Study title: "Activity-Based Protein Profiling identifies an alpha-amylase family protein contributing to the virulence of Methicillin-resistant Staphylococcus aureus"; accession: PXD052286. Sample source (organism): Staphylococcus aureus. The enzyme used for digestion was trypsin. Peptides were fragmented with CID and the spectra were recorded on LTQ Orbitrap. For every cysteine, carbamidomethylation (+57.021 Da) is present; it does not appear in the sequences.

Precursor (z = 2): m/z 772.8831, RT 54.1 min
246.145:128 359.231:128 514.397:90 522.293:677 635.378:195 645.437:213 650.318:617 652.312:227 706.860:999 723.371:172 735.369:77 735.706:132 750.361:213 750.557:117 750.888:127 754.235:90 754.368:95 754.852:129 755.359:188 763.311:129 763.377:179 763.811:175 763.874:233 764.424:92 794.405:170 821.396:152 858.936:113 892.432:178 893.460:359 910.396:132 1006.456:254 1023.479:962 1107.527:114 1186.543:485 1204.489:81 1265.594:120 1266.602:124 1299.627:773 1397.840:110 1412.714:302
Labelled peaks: 246.145 = y2; 359.231 = y3; 522.293 = y4; 635.378 = y5; 764.424 = y6; 893.460 = y7; 652.312 = b5; 910.396 = b7; 1023.479 = b8; 1186.543 = b9; 1299.627 = b10; 1412.714 = b11; 1006.456 = b8-NH3; 763.874 = precursor-H2O^2+
Plausible peptides:
1. FNLNYEEIYILN - 0.99
Mods: none | Chemical formula: C73H105N15O22 | Backbone bonds with an ion: 7 of 11 | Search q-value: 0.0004 | Species: Staphylococcus aureus | Observed mass: 1543.752 Da